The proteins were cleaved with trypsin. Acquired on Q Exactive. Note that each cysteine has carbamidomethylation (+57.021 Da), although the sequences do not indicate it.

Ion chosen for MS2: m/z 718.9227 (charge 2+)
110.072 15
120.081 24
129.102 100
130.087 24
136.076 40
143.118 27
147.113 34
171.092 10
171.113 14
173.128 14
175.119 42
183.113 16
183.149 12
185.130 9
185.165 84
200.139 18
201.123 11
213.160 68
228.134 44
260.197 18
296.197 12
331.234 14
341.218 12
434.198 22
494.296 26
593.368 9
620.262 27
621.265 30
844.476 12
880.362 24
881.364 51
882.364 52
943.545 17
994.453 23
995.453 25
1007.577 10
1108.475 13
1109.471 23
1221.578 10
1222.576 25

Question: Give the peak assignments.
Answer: 147.113 = y1, 260.197 = y2, 331.234 = y3, 494.296 = y4, 593.368 = y5, 1007.577 = y9, 844.476 = b8, 943.545 = b9, 129.102 = y1-H2O, 130.087 = y1-NH3, 136.076 = Y immonium

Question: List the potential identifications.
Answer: KTVTSLDVVYALK
ID confidence: confident, 99%

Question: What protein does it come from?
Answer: Histone H4 (hH4-1, P04914), residues 80 to 92.

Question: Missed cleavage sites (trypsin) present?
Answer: Missed after K1; count 1.